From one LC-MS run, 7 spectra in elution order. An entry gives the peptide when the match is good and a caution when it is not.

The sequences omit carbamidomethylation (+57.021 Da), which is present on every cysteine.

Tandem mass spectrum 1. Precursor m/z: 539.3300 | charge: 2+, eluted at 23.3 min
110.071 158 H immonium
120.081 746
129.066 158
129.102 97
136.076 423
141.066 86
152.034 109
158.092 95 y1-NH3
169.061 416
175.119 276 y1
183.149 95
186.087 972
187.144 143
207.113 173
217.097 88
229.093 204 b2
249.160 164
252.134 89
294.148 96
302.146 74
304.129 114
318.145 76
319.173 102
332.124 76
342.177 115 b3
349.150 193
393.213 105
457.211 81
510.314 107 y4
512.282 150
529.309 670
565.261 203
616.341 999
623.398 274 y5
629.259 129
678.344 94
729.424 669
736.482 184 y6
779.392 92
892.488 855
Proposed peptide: NNLIIVVHR (prob. 90%)
Precursor error: -0.0 ppm | Backbone bonds with an ion: 5 of 8

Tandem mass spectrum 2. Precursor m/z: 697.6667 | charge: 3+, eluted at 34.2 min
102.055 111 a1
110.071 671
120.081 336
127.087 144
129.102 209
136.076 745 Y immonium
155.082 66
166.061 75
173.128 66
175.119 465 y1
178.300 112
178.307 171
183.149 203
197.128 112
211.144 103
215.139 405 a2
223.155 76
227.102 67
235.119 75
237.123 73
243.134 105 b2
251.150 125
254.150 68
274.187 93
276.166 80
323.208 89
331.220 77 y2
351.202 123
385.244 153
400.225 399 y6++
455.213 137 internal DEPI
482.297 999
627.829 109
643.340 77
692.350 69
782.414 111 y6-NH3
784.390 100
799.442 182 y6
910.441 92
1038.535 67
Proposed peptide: ELYTSDEPIEDPIEERR (prob. 90%)
Precursor error: -1.0 ppm | Backbone bonds with an ion: 4 of 16

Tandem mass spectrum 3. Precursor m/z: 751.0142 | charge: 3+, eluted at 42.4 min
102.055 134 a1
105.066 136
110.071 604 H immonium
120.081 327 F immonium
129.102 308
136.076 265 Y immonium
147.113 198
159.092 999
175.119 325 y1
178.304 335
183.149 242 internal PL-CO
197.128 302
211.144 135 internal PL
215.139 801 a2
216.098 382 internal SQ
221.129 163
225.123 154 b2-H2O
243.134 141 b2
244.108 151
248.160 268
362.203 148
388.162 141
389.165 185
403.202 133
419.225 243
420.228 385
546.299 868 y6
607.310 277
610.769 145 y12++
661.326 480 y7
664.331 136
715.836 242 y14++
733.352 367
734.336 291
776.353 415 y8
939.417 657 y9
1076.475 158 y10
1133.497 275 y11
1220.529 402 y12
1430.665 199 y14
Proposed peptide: ELSQTFDPLSGHYDDGGVSAR (prob. 99%)
Precursor error: +0.8 ppm | Backbone bonds with an ion: 10 of 20

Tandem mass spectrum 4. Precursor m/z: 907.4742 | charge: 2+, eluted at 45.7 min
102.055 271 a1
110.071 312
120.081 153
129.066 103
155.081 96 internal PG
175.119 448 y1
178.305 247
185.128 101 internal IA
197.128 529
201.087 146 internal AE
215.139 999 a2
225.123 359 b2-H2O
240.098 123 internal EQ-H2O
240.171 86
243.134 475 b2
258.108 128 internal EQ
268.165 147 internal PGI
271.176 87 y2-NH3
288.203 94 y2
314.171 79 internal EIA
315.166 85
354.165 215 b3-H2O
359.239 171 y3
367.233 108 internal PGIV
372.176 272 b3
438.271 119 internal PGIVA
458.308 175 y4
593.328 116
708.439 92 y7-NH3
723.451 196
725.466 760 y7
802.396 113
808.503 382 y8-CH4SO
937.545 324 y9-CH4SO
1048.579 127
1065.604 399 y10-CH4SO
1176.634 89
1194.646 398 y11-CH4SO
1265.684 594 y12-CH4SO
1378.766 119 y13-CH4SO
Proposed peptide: EIEIAEQEM(+15.99)PGIVALR (prob. 90%)
Precursor error: +2.6 ppm | Backbone bonds with an ion: 7 of 15

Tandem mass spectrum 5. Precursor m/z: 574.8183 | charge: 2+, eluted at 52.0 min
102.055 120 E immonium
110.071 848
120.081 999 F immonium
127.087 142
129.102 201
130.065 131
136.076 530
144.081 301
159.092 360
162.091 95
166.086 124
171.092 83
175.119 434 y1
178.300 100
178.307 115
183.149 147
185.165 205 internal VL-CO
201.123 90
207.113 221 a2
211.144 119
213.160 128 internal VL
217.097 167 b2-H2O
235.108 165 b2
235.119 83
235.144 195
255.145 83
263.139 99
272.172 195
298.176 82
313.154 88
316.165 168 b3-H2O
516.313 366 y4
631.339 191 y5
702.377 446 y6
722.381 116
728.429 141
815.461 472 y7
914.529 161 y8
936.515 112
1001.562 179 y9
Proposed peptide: FSVLADVLER (prob. 99%)
Precursor error: -1.5 ppm | Backbone bonds with an ion: 7 of 9

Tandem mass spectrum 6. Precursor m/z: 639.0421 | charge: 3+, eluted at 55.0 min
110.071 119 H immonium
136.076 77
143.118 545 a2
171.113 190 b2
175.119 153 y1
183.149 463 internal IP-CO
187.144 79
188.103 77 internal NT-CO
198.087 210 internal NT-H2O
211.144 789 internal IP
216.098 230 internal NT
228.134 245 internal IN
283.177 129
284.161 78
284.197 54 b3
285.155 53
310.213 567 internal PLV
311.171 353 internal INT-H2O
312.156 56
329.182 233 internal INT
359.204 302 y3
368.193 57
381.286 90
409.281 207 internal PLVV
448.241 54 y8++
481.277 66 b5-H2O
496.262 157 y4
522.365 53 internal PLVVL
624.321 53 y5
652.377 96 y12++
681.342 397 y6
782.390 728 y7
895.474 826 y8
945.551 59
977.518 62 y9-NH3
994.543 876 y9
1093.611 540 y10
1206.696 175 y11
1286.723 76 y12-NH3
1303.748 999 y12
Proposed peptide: GIINTIPLVVLTGQHPSR (prob. 99%)
Precursor error: -0.3 ppm | Backbone bonds with an ion: 13 of 17

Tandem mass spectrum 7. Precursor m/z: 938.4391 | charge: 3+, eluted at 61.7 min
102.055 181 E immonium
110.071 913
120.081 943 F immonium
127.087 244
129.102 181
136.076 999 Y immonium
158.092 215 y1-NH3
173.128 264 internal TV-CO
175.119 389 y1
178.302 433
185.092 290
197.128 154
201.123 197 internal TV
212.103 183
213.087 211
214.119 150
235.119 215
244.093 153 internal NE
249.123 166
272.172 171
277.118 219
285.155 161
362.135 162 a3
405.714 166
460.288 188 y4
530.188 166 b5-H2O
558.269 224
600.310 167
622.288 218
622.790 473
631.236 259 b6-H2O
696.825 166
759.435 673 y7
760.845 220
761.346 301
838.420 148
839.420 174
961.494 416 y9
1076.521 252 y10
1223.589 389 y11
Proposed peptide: (-17.03)-QDYGTTSQINEGLTVFDSDGLELATR (prob. 60%)

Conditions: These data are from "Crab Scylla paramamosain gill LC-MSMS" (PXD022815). Species: Scylla paramamosain. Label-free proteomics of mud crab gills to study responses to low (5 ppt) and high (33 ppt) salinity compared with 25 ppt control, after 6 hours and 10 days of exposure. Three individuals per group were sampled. Gill proteins extracted with 8 M urea and sonication, cleaned up, separated by SDS-PAGE in five fractions, in-gel trypsin digestion, fractions pooled; C18 nanoLC with 194 min gradient on Orbitrap Fusion Lumos, DDA HCD; MaxQuant LFQ. Digest: trypsin. Instrument: Orbitrap Fusion Lumos (fragmentation by HCD).